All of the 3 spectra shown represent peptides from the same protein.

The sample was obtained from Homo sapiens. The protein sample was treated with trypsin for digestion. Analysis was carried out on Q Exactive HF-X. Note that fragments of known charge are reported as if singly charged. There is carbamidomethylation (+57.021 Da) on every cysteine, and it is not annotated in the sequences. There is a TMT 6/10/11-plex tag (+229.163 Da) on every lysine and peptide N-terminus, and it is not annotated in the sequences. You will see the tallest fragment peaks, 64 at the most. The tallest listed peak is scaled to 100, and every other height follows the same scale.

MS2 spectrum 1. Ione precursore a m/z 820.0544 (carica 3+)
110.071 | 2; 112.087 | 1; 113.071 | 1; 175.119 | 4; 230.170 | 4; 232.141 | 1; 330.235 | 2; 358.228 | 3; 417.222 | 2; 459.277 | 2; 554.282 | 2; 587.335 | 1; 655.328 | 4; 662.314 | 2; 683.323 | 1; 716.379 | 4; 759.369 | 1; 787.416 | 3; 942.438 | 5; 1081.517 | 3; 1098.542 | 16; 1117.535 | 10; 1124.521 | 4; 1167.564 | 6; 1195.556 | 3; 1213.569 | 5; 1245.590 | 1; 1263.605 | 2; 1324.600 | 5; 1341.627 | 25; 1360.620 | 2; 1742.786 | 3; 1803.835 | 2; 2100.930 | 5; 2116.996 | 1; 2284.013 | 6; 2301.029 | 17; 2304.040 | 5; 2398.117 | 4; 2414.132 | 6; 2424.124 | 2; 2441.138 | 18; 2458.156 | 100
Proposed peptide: QTQEATNDQN(deam)RGTETHGQGR
Posterior probability: 99%
Other contenders: none found
Fragment matches: precursor 2458.156 | y12 1341.627 | y10 1098.542 | b8 1117.535 | y11 1213.569 | y12-NH3 1324.600 | y19 2100.930 | y9 942.438 | b4 716.379 | y6 655.328 | tag ion 230.170 | y1 175.119 | y11-H2O 1195.556 | b5 787.416 | b1 358.228 | y10-NH3 1081.517 | y16 1742.786 | b10 1360.620 | Imm-H 110.071 | y5 554.282 | b14 1803.835 | y4 417.222 | a1 330.235 | y12-H2O++ 662.314 | b2 459.277 | b9 1245.590 | b3 587.335 | y2 232.141 | Imm-R-NH3 112.087

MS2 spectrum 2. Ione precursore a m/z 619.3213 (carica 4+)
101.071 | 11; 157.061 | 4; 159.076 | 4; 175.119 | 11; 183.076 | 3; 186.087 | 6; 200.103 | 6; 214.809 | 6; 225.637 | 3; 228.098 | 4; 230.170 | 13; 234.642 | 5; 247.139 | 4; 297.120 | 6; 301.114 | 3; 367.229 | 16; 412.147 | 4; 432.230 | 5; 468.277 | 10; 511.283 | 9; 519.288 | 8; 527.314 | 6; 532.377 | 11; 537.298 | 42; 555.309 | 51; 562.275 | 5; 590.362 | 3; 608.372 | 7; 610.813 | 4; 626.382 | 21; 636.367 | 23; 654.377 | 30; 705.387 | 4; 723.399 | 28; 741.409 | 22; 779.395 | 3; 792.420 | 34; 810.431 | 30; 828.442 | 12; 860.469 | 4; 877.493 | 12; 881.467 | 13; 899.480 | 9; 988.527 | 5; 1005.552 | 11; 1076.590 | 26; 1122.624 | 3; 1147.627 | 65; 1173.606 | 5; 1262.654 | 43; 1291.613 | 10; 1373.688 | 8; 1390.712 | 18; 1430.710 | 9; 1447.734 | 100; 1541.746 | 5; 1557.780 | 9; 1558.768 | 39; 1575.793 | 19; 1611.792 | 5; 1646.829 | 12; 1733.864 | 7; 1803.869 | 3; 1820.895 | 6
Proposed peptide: HTSVSSAQGQDAAQSEEKR
Posterior probability: 99%
Other contenders: none found
Fragment matches: y11 1447.734 | y8 1147.627 | b3 555.309 | y9 1262.654 | b3-H2O 537.298 | y12-NH3 1558.768 | b6-H2O 810.431 | b4 654.377 | b5-H2O 723.399 | y7 1076.590 | b4-H2O 636.367 | b5 741.409 | a4 626.382 | y12 1575.793 | y10 1390.712 | b1 367.229 | b7-H2O 881.467 | tag ion 230.170 | b6 828.442 | y13 1646.829 | y5 877.493 | Imm-Q 101.071 | y2 532.377 | y1 175.119 | y6 1005.552 | b2 468.277 | y12-H2O 1557.780 | y11-NH3 1430.710 | b7 899.480 | y10-NH3 1373.688 | y14 1733.864 | AQ internal 200.103 | a3 527.314 | QG internal 186.087 | y15 1820.895 | y6-NH3 988.527 | b2++ 234.642 | y5-NH3 860.469 | SA internal 159.076 | y15-NH3 1803.869 | b2-H2O++ 225.637 | GQD internal 301.114 | y12-H2O++ 779.395

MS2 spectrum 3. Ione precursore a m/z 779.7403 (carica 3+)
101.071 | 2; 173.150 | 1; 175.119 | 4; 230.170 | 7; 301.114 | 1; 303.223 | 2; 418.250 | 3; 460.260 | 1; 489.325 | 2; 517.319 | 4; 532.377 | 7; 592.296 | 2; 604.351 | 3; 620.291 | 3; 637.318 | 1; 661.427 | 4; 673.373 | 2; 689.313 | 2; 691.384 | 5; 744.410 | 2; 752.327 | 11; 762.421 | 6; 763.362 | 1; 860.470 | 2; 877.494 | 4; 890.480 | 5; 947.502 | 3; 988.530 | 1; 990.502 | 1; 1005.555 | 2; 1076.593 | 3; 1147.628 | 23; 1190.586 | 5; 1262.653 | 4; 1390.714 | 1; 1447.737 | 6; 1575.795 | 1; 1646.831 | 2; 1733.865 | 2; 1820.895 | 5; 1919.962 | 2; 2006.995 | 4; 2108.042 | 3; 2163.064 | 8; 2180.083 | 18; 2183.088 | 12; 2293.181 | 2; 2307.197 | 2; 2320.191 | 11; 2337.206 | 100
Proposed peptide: TSVSSAQGQDAAQSEEKR
Posterior probability: 99%
Other contenders: none found
Fragment matches: precursor 2337.206 | y8 1147.628 | tag ion 230.170 | y2 532.377 | y11 1447.737 | b6 762.421 | b10 1190.586 | y15 1820.895 | b5 691.384 | b7 890.480 | y3 661.427 | b3 517.319 | y9 1262.653 | y1 175.119 | y17 2006.995 | y5 877.494 | b4 604.351 | b2 418.250 | y7 1076.593 | b8 947.502 | y6 1005.555 | b6-H2O 744.410 | b5-H2O 673.373 | y14 1733.865 | Imm-Q 101.071 | y5-NH3 860.470 | y13 1646.831 | a3 489.325 | y16 1919.962 | a1 303.223 | GQD internal 301.114 | y6-NH3 988.530 | y12 1575.795 | y10 1390.714

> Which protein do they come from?
Cornulin (CRNN, Q9UBG3).

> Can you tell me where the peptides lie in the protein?
QTQEATNDQNRGTETHGQGR (256-275), HTSVSSAQGQDAAQSEEKR (461-479), TSVSSAQGQDAAQSEEKR (462-479).

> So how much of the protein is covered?
39 of 495 residues (8%).